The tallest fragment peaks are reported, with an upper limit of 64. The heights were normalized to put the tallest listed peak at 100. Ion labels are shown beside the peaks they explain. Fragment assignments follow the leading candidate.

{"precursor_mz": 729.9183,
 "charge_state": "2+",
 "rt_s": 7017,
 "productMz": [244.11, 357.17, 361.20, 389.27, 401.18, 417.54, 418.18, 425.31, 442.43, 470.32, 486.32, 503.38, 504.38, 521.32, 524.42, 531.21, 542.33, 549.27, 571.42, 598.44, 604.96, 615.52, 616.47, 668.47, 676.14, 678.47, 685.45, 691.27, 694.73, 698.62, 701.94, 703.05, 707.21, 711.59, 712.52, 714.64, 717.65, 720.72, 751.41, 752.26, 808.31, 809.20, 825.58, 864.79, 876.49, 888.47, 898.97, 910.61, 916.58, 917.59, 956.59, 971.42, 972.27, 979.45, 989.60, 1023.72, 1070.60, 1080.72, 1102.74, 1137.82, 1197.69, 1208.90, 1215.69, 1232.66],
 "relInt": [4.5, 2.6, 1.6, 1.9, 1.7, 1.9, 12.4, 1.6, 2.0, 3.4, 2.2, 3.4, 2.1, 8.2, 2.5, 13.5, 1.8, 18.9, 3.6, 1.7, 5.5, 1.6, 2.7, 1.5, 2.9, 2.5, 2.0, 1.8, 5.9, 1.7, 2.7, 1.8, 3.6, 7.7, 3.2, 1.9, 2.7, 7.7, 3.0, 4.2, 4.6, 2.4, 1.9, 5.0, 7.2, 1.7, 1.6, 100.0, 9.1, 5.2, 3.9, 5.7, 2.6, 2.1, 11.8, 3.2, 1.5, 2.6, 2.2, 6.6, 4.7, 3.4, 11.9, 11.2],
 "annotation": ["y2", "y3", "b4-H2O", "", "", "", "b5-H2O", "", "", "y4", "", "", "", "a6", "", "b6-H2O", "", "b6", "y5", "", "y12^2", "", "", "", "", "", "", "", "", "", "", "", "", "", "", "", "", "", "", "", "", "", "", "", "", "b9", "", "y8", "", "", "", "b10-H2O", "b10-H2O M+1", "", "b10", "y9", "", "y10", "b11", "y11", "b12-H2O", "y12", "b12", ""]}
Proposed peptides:
  SYAGGIPLETLIPK | probable, 90%
Modifications: none; Precursor mass error: +6.2 ppm; Cleavages seen: 9 of 13; Source protein: Malate dehydrogenase (mdh, P49814); Protein positions: 191-204; Cleavage: one end was not made by the enzyme

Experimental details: Sample: Bacillus subtilis subsp. subtilis str. 168. Conditions of this sample: strain: 168 trp+; material: cells; extract: trypsin digest; method: LTQ Orbitrap Elite, CID. Protein cleavage by trypsin. For these spectra the fragmentation method was CID. Low-resolution MS/MS; allow 0.5 m/z on fragment masses.